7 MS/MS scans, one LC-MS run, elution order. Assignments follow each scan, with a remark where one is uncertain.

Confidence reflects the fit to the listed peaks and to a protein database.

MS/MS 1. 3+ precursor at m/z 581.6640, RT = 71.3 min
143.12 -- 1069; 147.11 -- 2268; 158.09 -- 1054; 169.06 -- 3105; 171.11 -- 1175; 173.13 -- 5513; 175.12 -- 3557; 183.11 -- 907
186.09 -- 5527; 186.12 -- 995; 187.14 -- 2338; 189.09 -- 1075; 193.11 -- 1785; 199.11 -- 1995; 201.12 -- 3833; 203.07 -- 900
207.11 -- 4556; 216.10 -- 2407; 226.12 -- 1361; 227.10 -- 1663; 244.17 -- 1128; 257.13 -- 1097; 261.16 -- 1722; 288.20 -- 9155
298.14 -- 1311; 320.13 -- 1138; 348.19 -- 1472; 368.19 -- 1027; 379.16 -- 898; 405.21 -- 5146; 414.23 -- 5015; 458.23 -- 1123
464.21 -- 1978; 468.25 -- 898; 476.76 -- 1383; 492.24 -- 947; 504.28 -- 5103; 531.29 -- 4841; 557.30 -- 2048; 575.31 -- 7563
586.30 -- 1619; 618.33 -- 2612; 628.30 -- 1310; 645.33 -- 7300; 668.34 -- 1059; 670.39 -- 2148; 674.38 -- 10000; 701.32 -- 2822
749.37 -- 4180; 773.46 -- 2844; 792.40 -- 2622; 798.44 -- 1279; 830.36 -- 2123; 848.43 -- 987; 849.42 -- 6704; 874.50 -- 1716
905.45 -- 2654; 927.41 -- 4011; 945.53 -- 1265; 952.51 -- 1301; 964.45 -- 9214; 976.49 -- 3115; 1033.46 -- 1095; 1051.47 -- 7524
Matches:
1. SQGK[Carbamidomethyl]VLQATVVAVGSGGK	0.70
2. anything else	0.30
Fragment assignments:
143.12 -- 1069 [n/a]; 147.11 -- 2268 [y1]; 158.09 -- 1054 [n/a]; 169.06 -- 3105 [n/a]; 171.11 -- 1175 [n/a]; 173.13 -- 5513 [n/a]; 175.12 -- 3557 [n/a]; 183.11 -- 907 [n/a]
186.09 -- 5527 [n/a]; 186.12 -- 995 [y2-H2O]; 187.14 -- 2338 [n/a]; 189.09 -- 1075 [n/a]; 193.11 -- 1785 [n/a]; 199.11 -- 1995 [n/a]; 201.12 -- 3833 [n/a]; 203.07 -- 900 [n/a]
207.11 -- 4556 [n/a]; 216.10 -- 2407 [b2]; 226.12 -- 1361 [n/a]; 227.10 -- 1663 [n/a]; 244.17 -- 1128 [n/a]; 257.13 -- 1097 [n/a]; 261.16 -- 1722 [y3]; 288.20 -- 9155 [n/a]
298.14 -- 1311 [n/a]; 320.13 -- 1138 [n/a]; 348.19 -- 1472 [y4]; 368.19 -- 1027 [n/a]; 379.16 -- 898 [n/a]; 405.21 -- 5146 [y5]; 414.23 -- 5015 [internal-LQAT]; 458.23 -- 1123 [b4]
464.21 -- 1978 [n/a]; 468.25 -- 898 [n/a]; 476.76 -- 1383 [b9-H2O²⁺]; 492.24 -- 947 [n/a]; 504.28 -- 5103 [y6]; 531.29 -- 4841 [n/a]; 557.30 -- 2048 [b5]; 575.31 -- 7563 [y7]
586.30 -- 1619 [n/a]; 618.33 -- 2612 [n/a]; 628.30 -- 1310 [n/a]; 645.33 -- 7300 [n/a]; 668.34 -- 1059 [n/a]; 670.39 -- 2148 [b6]; 674.38 -- 10000 [y8]; 701.32 -- 2822 [n/a]
749.37 -- 4180 [n/a]; 773.46 -- 2844 [y9]; 792.40 -- 2622 [n/a]; 798.44 -- 1279 [b7]; 830.36 -- 2123 [n/a]; 848.43 -- 987 [n/a]; 849.42 -- 6704 [n/a]; 874.50 -- 1716 [y10]
905.45 -- 2654 [n/a]; 927.41 -- 4011 [n/a]; 945.53 -- 1265 [y11]; 952.51 -- 1301 [b9-H2O]; 964.45 -- 9214 [n/a]; 976.49 -- 3115 [n/a]; 1033.46 -- 1095 [n/a]; 1051.47 -- 7524 [n/a]

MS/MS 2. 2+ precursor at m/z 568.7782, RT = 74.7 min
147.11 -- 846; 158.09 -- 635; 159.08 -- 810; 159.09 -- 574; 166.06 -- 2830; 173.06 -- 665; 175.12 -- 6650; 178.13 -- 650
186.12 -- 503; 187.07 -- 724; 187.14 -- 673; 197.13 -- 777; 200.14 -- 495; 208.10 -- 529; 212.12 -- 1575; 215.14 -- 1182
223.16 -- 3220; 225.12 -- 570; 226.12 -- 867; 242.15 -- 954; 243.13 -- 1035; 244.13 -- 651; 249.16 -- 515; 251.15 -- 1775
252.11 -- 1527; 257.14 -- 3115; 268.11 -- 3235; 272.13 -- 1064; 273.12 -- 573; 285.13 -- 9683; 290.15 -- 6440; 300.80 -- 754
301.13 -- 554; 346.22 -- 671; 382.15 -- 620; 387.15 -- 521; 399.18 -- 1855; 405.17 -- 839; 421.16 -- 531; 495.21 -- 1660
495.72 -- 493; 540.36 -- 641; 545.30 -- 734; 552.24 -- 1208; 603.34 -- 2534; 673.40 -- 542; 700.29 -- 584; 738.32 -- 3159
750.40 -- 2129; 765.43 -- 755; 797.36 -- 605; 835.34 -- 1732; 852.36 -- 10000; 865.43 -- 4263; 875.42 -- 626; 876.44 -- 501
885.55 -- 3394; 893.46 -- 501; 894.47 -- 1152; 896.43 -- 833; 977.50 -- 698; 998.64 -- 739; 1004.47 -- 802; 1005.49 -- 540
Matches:
1. DGVDFGK[Carbamidomethyl]WR	0.70
2. anything else	0.30
Fragment assignments:
147.11 -- 846 [n/a]; 158.09 -- 635 [y1-NH3]; 159.08 -- 810 [n/a]; 159.09 -- 574 [immonium W]; 166.06 -- 2830 [n/a]; 173.06 -- 665 [b2]; 175.12 -- 6650 [y1]; 178.13 -- 650 [n/a]
186.12 -- 503 [n/a]; 187.07 -- 724 [n/a]; 187.14 -- 673 [n/a]; 197.13 -- 777 [n/a]; 200.14 -- 495 [n/a]; 208.10 -- 529 [n/a]; 212.12 -- 1575 [n/a]; 215.14 -- 1182 [n/a]
223.16 -- 3220 [n/a]; 225.12 -- 570 [n/a]; 226.12 -- 867 [n/a]; 242.15 -- 954 [n/a]; 243.13 -- 1035 [n/a]; 244.13 -- 651 [a3]; 249.16 -- 515 [n/a]; 251.15 -- 1775 [n/a]
252.11 -- 1527 [n/a]; 257.14 -- 3115 [n/a]; 268.11 -- 3235 [n/a]; 272.13 -- 1064 [b3]; 273.12 -- 573 [n/a]; 285.13 -- 9683 [n/a]; 290.15 -- 6440 [n/a]; 300.80 -- 754 [n/a]
301.13 -- 554 [n/a]; 346.22 -- 671 [n/a]; 382.15 -- 620 [n/a]; 387.15 -- 521 [b4]; 399.18 -- 1855 [n/a]; 405.17 -- 839 [n/a]; 421.16 -- 531 [n/a]; 495.21 -- 1660 [n/a]
495.72 -- 493 [n/a]; 540.36 -- 641 [n/a]; 545.30 -- 734 [n/a]; 552.24 -- 1208 [n/a]; 603.34 -- 2534 [y4]; 673.40 -- 542 [n/a]; 700.29 -- 584 [n/a]; 738.32 -- 3159 [n/a]
750.40 -- 2129 [y5]; 765.43 -- 755 [n/a]; 797.36 -- 605 [n/a]; 835.34 -- 1732 [n/a]; 852.36 -- 10000 [n/a]; 865.43 -- 4263 [y6]; 875.42 -- 626 [n/a]; 876.44 -- 501 [n/a]
885.55 -- 3394 [n/a]; 893.46 -- 501 [n/a]; 894.47 -- 1152 [n/a]; 896.43 -- 833 [n/a]; 977.50 -- 698 [n/a]; 998.64 -- 739 [n/a]; 1004.47 -- 802 [n/a]; 1005.49 -- 540 [n/a]

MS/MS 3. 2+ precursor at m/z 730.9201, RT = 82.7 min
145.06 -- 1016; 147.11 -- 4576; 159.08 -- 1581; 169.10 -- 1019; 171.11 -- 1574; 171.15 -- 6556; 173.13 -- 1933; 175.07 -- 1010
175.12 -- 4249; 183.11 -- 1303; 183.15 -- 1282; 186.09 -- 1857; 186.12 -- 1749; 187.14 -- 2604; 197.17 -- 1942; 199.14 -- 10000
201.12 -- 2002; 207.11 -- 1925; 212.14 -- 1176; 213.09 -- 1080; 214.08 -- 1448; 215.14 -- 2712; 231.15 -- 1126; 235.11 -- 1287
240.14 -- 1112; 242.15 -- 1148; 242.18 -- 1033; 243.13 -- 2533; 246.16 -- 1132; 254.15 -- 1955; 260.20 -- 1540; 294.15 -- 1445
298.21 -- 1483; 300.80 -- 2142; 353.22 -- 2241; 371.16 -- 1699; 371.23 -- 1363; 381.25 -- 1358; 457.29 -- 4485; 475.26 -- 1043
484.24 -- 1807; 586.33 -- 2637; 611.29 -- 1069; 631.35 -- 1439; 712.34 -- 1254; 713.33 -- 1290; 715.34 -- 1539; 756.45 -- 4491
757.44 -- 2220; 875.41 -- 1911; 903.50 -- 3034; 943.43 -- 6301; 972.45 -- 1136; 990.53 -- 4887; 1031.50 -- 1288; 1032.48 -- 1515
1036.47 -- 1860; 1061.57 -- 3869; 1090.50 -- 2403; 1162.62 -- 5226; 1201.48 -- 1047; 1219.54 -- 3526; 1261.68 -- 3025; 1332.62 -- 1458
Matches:
1. VVVTASFGIEPGRK via the M+1 peak	0.99
Calculated monoisotopic mass: 1458.8195 Da
Bond coverage: 9 of 13
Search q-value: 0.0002
Species: Rattus norvegicus
Fragment assignments:
145.06 -- 1016 [n/a]; 147.11 -- 4576 [y1]; 159.08 -- 1581 [n/a]; 169.10 -- 1019 [n/a]; 171.11 -- 1574 [n/a]; 171.15 -- 6556 [a2]; 173.13 -- 1933 [n/a]; 175.07 -- 1010 [n/a]
175.12 -- 4249 [n/a]; 183.11 -- 1303 [n/a]; 183.15 -- 1282 [n/a]; 186.09 -- 1857 [n/a]; 186.12 -- 1749 [n/a]; 187.14 -- 2604 [n/a]; 197.17 -- 1942 [n/a]; 199.14 -- 10000 [b2]
201.12 -- 2002 [n/a]; 207.11 -- 1925 [n/a]; 212.14 -- 1176 [n/a]; 213.09 -- 1080 [n/a]; 214.08 -- 1448 [n/a]; 215.14 -- 2712 [n/a]; 231.15 -- 1126 [n/a]; 235.11 -- 1287 [n/a]
240.14 -- 1112 [n/a]; 242.15 -- 1148 [n/a]; 242.18 -- 1033 [n/a]; 243.13 -- 2533 [n/a]; 246.16 -- 1132 [n/a]; 254.15 -- 1955 [n/a]; 260.20 -- 1540 [n/a]; 294.15 -- 1445 [n/a]
298.21 -- 1483 [b3]; 300.80 -- 2142 [n/a]; 353.22 -- 2241 [n/a]; 371.16 -- 1699 [n/a]; 371.23 -- 1363 [internal-VVTA]; 381.25 -- 1358 [b4-H2O]; 457.29 -- 4485 [y4]; 475.26 -- 1043 [n/a]
484.24 -- 1807 [n/a]; 586.33 -- 2637 [y5]; 611.29 -- 1069 [n/a]; 631.35 -- 1439 [y12²⁺]; 712.34 -- 1254 [n/a]; 713.33 -- 1290 [n/a]; 715.34 -- 1539 [n/a]; 756.45 -- 4491 [y7]
757.44 -- 2220 [n/a]; 875.41 -- 1911 [n/a]; 903.50 -- 3034 [y8]; 943.43 -- 6301 [n/a]; 972.45 -- 1136 [n/a]; 990.53 -- 4887 [y9]; 1031.50 -- 1288 [n/a]; 1032.48 -- 1515 [n/a]
1036.47 -- 1860 [n/a]; 1061.57 -- 3869 [y10]; 1090.50 -- 2403 [n/a]; 1162.62 -- 5226 [y11]; 1201.48 -- 1047 [n/a]; 1219.54 -- 3526 [n/a]; 1261.68 -- 3025 [y12]; 1332.62 -- 1458 [n/a]

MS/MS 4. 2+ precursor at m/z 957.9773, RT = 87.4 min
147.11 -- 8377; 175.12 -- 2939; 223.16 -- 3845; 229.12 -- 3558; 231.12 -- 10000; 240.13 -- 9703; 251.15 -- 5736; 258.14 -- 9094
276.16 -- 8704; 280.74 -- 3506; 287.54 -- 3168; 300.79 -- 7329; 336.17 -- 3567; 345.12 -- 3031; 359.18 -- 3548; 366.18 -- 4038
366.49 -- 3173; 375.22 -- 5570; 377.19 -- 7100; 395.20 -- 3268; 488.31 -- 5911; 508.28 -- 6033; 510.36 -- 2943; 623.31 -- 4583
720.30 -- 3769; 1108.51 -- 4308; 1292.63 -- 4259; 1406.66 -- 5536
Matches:
1. EKHLDLENNWM[Oxidation]LVEK via the M+1 peak	0.75
2. EKHLDLENNW[Oxidation]MLVEK via the M+1 peak	0.20
The site of the modification is ambiguous.
Species: Rattus norvegicus
Fragment assignments under the best match:
147.11 -- 8377 [y1]; 175.12 -- 2939 [n/a]; 223.16 -- 3845 [n/a]; 229.12 -- 3558 [internal-LD]; 231.12 -- 10000 [n/a]; 240.13 -- 9703 [b2-H2O]; 251.15 -- 5736 [internal-HL]; 258.14 -- 9094 [b2]
276.16 -- 8704 [y2]; 280.74 -- 3506 [n/a]; 287.54 -- 3168 [n/a]; 300.79 -- 7329 [n/a]; 336.17 -- 3567 [n/a]; 345.12 -- 3031 [n/a]; 359.18 -- 3548 [n/a]; 366.18 -- 4038 [internal-HLD]
366.49 -- 3173 [n/a]; 375.22 -- 5570 [y3]; 377.19 -- 7100 [b3-H2O]; 395.20 -- 3268 [b3]; 488.31 -- 5911 [y4]; 508.28 -- 6033 [b4]; 510.36 -- 2943 [n/a]; 623.31 -- 4583 [b5]
720.30 -- 3769 [n/a]; 1108.51 -- 4308 [n/a]; 1292.63 -- 4259 [n/a]; 1406.66 -- 5536 [y11]

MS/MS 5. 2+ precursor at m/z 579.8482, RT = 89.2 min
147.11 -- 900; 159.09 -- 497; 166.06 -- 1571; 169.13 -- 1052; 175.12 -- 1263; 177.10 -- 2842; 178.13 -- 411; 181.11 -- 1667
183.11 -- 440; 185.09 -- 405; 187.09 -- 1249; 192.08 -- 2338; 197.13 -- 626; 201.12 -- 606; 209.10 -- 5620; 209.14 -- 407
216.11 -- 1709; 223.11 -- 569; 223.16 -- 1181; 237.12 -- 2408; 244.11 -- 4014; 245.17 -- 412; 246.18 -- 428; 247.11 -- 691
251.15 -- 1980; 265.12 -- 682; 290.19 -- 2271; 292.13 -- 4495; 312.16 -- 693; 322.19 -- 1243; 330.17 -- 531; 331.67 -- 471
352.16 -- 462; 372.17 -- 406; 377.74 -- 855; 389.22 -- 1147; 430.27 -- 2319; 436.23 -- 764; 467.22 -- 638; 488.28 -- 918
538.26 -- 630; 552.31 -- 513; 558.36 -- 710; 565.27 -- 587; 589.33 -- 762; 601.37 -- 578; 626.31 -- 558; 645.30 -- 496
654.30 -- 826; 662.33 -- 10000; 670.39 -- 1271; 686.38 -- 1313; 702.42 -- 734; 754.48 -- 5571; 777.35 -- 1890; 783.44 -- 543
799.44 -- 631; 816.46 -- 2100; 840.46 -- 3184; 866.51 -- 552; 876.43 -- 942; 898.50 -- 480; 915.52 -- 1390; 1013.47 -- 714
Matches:
1. SGFIPVKPSVK	0.99
Calculated monoisotopic mass: 1157.6808 Da
Mass error: +0.9 ppm
Bond coverage: 6 of 10
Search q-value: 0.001
Termini: one end was not made by the enzyme
Fragment assignments:
147.11 -- 900 [y1]; 159.09 -- 497 [n/a]; 166.06 -- 1571 [n/a]; 169.13 -- 1052 [n/a]; 175.12 -- 1263 [n/a]; 177.10 -- 2842 [n/a]; 178.13 -- 411 [n/a]; 181.11 -- 1667 [n/a]
183.11 -- 440 [n/a]; 185.09 -- 405 [n/a]; 187.09 -- 1249 [n/a]; 192.08 -- 2338 [n/a]; 197.13 -- 626 [n/a]; 201.12 -- 606 [n/a]; 209.10 -- 5620 [n/a]; 209.14 -- 407 [n/a]
216.11 -- 1709 [n/a]; 223.11 -- 569 [n/a]; 223.16 -- 1181 [n/a]; 237.12 -- 2408 [n/a]; 244.11 -- 4014 [n/a]; 245.17 -- 412 [n/a]; 246.18 -- 428 [y2]; 247.11 -- 691 [n/a]
251.15 -- 1980 [n/a]; 265.12 -- 682 [n/a]; 290.19 -- 2271 [n/a]; 292.13 -- 4495 [b3]; 312.16 -- 693 [n/a]; 322.19 -- 1243 [n/a]; 330.17 -- 531 [n/a]; 331.67 -- 471 [n/a]
352.16 -- 462 [n/a]; 372.17 -- 406 [n/a]; 377.74 -- 855 [y7²⁺]; 389.22 -- 1147 [n/a]; 430.27 -- 2319 [y4]; 436.23 -- 764 [n/a]; 467.22 -- 638 [n/a]; 488.28 -- 918 [n/a]
538.26 -- 630 [n/a]; 552.31 -- 513 [n/a]; 558.36 -- 710 [y5]; 565.27 -- 587 [n/a]; 589.33 -- 762 [n/a]; 601.37 -- 578 [n/a]; 626.31 -- 558 [n/a]; 645.30 -- 496 [n/a]
654.30 -- 826 [n/a]; 662.33 -- 10000 [n/a]; 670.39 -- 1271 [n/a]; 686.38 -- 1313 [n/a]; 702.42 -- 734 [n/a]; 754.48 -- 5571 [y7]; 777.35 -- 1890 [n/a]; 783.44 -- 543 [n/a]
799.44 -- 631 [n/a]; 816.46 -- 2100 [n/a]; 840.46 -- 3184 [n/a]; 866.51 -- 552 [n/a]; 876.43 -- 942 [n/a]; 898.50 -- 480 [n/a]; 915.52 -- 1390 [n/a]; 1013.47 -- 714 [n/a]

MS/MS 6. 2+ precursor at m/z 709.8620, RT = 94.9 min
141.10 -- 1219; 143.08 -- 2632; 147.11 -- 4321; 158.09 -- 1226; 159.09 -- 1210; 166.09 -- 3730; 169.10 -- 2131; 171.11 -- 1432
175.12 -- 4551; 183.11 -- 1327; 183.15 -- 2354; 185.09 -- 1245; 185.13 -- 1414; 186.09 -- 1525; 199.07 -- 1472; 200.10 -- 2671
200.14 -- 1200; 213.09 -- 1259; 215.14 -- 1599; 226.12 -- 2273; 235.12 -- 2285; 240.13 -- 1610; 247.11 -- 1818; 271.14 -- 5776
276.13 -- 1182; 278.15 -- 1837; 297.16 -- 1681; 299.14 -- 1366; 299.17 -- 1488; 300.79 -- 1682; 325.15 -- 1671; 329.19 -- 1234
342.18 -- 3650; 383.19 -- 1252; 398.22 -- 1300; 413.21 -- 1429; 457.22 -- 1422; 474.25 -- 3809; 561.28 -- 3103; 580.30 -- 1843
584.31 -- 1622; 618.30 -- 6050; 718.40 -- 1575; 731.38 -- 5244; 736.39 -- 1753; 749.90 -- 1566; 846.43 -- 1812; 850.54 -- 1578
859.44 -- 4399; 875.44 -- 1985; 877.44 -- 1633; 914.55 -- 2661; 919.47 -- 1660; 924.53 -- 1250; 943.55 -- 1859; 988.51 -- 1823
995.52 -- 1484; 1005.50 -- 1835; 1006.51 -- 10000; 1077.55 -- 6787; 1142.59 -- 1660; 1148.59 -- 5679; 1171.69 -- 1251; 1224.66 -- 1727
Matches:
1. AAQAAFQLGSPW[Oxidation]R	0.55
2. AAQAAFQLGSP[Oxidation]WR	0.20
3. anything else	0.25
The site of the modification is ambiguous.
Fragment assignments under the best match:
141.10 -- 1219 [n/a]; 143.08 -- 2632 [b2]; 147.11 -- 4321 [n/a]; 158.09 -- 1226 [y1-NH3]; 159.09 -- 1210 [immonium W]; 166.09 -- 3730 [n/a]; 169.10 -- 2131 [n/a]; 171.11 -- 1432 [internal-LG]
175.12 -- 4551 [y1]; 183.11 -- 1327 [n/a]; 183.15 -- 2354 [n/a]; 185.09 -- 1245 [internal-SP]; 185.13 -- 1414 [n/a]; 186.09 -- 1525 [n/a]; 199.07 -- 1472 [n/a]; 200.10 -- 2671 [internal-AQ]
200.14 -- 1200 [n/a]; 213.09 -- 1259 [n/a]; 215.14 -- 1599 [n/a]; 226.12 -- 2273 [n/a]; 235.12 -- 2285 [n/a]; 240.13 -- 1610 [n/a]; 247.11 -- 1818 [n/a]; 271.14 -- 5776 [b3]
276.13 -- 1182 [internal-FQ]; 278.15 -- 1837 [n/a]; 297.16 -- 1681 [n/a]; 299.14 -- 1366 [n/a]; 299.17 -- 1488 [internal-QLG]; 300.79 -- 1682 [n/a]; 325.15 -- 1671 [b4-NH3]; 329.19 -- 1234 [n/a]
342.18 -- 3650 [b4]; 383.19 -- 1252 [n/a]; 398.22 -- 1300 [n/a]; 413.21 -- 1429 [b5]; 457.22 -- 1422 [y3-NH3]; 474.25 -- 3809 [y3]; 561.28 -- 3103 [y4]; 580.30 -- 1843 [n/a]
584.31 -- 1622 [n/a]; 618.30 -- 6050 [y5]; 718.40 -- 1575 [n/a]; 731.38 -- 5244 [y6]; 736.39 -- 1753 [n/a]; 749.90 -- 1566 [n/a]; 846.43 -- 1812 [n/a]; 850.54 -- 1578 [n/a]
859.44 -- 4399 [y7]; 875.44 -- 1985 [n/a]; 877.44 -- 1633 [n/a]; 914.55 -- 2661 [n/a]; 919.47 -- 1660 [n/a]; 924.53 -- 1250 [n/a]; 943.55 -- 1859 [n/a]; 988.51 -- 1823 [y8-H2O]
995.52 -- 1484 [n/a]; 1005.50 -- 1835 [n/a]; 1006.51 -- 10000 [y8]; 1077.55 -- 6787 [y9]; 1142.59 -- 1660 [n/a]; 1148.59 -- 5679 [y10]; 1171.69 -- 1251 [n/a]; 1224.66 -- 1727 [n/a]

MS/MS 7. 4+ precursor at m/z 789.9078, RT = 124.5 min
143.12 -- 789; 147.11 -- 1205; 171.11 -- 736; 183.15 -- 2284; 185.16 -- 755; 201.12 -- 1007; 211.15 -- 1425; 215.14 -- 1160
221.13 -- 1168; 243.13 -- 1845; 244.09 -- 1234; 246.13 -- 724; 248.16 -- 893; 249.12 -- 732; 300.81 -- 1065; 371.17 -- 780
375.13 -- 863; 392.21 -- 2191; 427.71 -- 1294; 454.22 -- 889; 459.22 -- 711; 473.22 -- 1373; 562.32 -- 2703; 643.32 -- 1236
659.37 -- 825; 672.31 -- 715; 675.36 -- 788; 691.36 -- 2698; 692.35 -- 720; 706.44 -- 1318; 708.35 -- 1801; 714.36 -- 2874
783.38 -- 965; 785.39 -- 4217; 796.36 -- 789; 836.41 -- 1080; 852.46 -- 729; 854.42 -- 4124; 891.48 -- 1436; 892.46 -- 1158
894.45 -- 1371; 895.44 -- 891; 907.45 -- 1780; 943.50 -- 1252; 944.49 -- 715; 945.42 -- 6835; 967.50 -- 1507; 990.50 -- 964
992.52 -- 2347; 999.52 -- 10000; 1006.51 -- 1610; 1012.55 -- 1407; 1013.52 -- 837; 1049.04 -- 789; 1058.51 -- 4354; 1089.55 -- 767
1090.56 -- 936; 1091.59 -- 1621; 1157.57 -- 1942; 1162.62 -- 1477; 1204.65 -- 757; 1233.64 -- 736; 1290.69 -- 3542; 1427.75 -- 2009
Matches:
1. ISHFSAAAC[Carbamidomethyl]LVPIC[Carbamidomethyl]SLHGAAVTTVEGIGSTK via the M+2 peak	0.99
Calculated monoisotopic mass: 3153.5951 Da
Bond coverage: 19 of 30
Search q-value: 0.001
Species: Rattus norvegicus
Fragment assignments:
143.12 -- 789 [internal-AV-CO]; 147.11 -- 1205 [y1]; 171.11 -- 736 [internal-AV]; 183.15 -- 2284 [internal-PI-CO]; 185.16 -- 755 [n/a]; 201.12 -- 1007 [b2]; 211.15 -- 1425 [internal-PI]; 215.14 -- 1160 [n/a]
221.13 -- 1168 [n/a]; 243.13 -- 1845 [n/a]; 244.09 -- 1234 [n/a]; 246.13 -- 724 [n/a]; 248.16 -- 893 [y2]; 249.12 -- 732 [n/a]; 300.81 -- 1065 [n/a]; 371.17 -- 780 [internal-PIC[Carbamidomethyl]]
375.13 -- 863 [n/a]; 392.21 -- 2191 [y4]; 427.71 -- 1294 [n/a]; 454.22 -- 889 [n/a]; 459.22 -- 711 [n/a]; 473.22 -- 1373 [b9²⁺]; 562.32 -- 2703 [y6]; 643.32 -- 1236 [b6]
659.37 -- 825 [n/a]; 672.31 -- 715 [n/a]; 675.36 -- 788 [b13-H2O²⁺]; 691.36 -- 2698 [y7]; 692.35 -- 720 [n/a]; 706.44 -- 1318 [n/a]; 708.35 -- 1801 [internal-PIC[Carbamidomethyl]SLH]; 714.36 -- 2874 [b7]
783.38 -- 965 [n/a]; 785.39 -- 4217 [b8]; 796.36 -- 789 [n/a]; 836.41 -- 1080 [n/a]; 852.46 -- 729 [n/a]; 854.42 -- 4124 [n/a]; 891.48 -- 1436 [y9]; 892.46 -- 1158 [n/a]
894.45 -- 1371 [y18²⁺]; 895.44 -- 891 [n/a]; 907.45 -- 1780 [n/a]; 943.50 -- 1252 [n/a]; 944.49 -- 715 [n/a]; 945.42 -- 6835 [b9]; 967.50 -- 1507 [n/a]; 990.50 -- 964 [n/a]
992.52 -- 2347 [y10]; 999.52 -- 10000 [y20²⁺]; 1006.51 -- 1610 [n/a]; 1012.55 -- 1407 [n/a]; 1013.52 -- 837 [n/a]; 1049.04 -- 789 [y21²⁺]; 1058.51 -- 4354 [b10]; 1089.55 -- 767 [n/a]
1090.56 -- 936 [n/a]; 1091.59 -- 1621 [y11]; 1157.57 -- 1942 [b11]; 1162.62 -- 1477 [y12]; 1204.65 -- 757 [n/a]; 1233.64 -- 736 [n/a]; 1290.69 -- 3542 [y14]; 1427.75 -- 2009 [y15]

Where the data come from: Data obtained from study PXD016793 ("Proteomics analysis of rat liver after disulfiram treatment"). Taxon: Rattus norvegicus. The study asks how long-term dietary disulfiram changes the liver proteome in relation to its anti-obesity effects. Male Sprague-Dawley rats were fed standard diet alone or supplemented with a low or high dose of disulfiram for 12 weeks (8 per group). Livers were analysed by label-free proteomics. The sample: strain: Sprague-Dawley; material: liver; treatment: disulfiram; dose: 100 mg/kg body weight; medium: standard diet; time: 12 weeks. The enzyme used for digestion was trypsin. Mass spectrometer: Q Exactive. Fragmentation method: HCD.